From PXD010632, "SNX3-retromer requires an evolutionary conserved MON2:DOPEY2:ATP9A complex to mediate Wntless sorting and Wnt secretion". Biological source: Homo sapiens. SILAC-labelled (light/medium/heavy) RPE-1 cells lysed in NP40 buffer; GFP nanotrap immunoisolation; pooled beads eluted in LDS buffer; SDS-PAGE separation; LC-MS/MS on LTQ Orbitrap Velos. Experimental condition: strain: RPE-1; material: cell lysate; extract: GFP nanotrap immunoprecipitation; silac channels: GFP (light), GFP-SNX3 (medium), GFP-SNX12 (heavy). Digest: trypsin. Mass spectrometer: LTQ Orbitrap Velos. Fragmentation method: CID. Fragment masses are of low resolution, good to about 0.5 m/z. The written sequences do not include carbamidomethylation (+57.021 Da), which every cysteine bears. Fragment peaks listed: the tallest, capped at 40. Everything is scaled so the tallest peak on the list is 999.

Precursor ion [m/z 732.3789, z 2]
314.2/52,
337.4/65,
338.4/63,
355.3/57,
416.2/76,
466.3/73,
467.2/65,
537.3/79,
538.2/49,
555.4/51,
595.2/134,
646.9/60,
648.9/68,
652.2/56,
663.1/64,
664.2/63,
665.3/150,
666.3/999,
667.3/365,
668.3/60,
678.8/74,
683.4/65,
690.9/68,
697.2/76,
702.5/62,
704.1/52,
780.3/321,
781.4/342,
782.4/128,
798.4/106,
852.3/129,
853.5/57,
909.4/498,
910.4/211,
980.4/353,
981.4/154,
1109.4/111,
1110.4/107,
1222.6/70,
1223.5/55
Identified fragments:
666.3 → y6+
781.4 → y7+ +D
852.3 → y8+ +A
909.4 → y9+ +G
980.4 → y10+ +A
1109.4 → y11+ +E
1222.6 → y12+ +L
355.3 → b3+ +QLL
683.4 → b7+
798.4 → b8+ +D
466.3 → b4-H2O+
537.3 → b5-H2O+
595.2 → b6-NH3+
665.3 → b7-H2O+
780.3 → b8-H2O+
667.3 → y6+ isotope
782.4 → y7+ isotope
853.5 → y8+ isotope
910.4 → y9+ isotope
981.4 → y10+ isotope
1223.5 → y12+ isotope
First choice: QLLEAGADPNGVNR[+10.0083]
P(correct): 0.99
Also possible: -
Mods: a heavy SILAC label on R14 | Formula: C54[13C]6H100N16[15N]4O22 | Theoretical neutral mass: 1462.7404 Da | Error: +2.0 ppm | Intensity explained: 78% | Backbone bonds with an ion: 7 of 13 | Organism: Homo sapiens